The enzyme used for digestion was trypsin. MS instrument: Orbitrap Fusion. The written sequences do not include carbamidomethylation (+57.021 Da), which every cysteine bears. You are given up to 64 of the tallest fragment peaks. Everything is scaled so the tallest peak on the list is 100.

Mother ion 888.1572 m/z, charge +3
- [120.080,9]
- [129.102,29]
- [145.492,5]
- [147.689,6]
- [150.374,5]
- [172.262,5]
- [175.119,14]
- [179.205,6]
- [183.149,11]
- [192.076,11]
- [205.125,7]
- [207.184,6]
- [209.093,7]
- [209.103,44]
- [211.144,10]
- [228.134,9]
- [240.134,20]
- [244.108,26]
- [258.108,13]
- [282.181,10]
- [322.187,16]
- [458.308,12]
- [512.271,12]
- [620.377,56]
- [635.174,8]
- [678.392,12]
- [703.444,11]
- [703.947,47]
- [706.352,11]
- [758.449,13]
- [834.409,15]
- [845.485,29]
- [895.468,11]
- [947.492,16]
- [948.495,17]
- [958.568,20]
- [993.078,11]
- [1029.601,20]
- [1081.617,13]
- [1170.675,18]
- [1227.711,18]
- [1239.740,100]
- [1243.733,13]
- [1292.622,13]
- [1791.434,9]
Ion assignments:
mz,ion
175.119,y(1)+
183.149,internal PI-CO
211.144,internal PI
244.108,b(2)+
258.108,internal QE
282.181,internal PIA
458.308,y(4)+
512.271,b(9)++
620.377,y(12)++
758.449,y(7)+
845.485,y(8)+
895.468,b(8)+
958.568,y(9)+
1029.601,y(10)+
1081.617,y(21)++
1239.740,y(12)+
1292.622,b(12)-H2O+
Top hit: GWEKPSPIQEASIPIALSGKDVLAR - highly likely, 90%
Modifications: none
Molecular formula: C120H196N32O36
Theoretical neutral mass: 2661.4490 Da
Precursor error: +0.3 ppm
Matched intensity: 49%
Bond coverage: 11 of 24
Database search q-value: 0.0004
Neutral mass: 2661.450 Da
Order taken from the database: G1-W2, E3-K4, P5-I8, E10-I13, P14-I15, G19-D21, V22-A24